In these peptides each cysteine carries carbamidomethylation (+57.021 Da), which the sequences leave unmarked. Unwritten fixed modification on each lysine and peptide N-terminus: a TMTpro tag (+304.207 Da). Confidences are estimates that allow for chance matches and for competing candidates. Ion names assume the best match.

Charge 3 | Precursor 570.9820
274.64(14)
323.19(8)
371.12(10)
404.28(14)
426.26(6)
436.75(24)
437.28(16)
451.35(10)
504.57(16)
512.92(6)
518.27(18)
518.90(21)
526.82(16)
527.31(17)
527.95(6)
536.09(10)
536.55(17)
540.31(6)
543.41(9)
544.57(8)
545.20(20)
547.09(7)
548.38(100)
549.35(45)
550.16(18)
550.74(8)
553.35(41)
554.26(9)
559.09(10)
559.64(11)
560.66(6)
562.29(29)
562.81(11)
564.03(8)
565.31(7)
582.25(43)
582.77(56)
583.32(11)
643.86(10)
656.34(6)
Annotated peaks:
436.75: b5(2+)
451.35: y1
518.27: b6(2+)
548.38: y2
549.35: y2+i
565.31: p-18(3+)
582.77: b7(2+)
656.34: b3
Likeliest peptide: HDVTDYQPK (near certain)
Modified residues: only the fixed ones; Matched intensity: 38%; Cleavages seen: 5 of 8; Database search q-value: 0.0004; Source protein: Membrane protein (KY5_7422c, A0A291QKT8); Protein positions: 138-146

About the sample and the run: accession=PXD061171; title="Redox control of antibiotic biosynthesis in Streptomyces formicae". Species: Streptomyces formicae. Sample conditions: material: whole-cell biomass; medium: SFM agar; time: 5 days growth. Protease used: trypsin. The spectra come from Orbitrap Eclipse, and fragmentation was by CID. Fragments were measured at unit resolution, so match them within 0.5 m/z.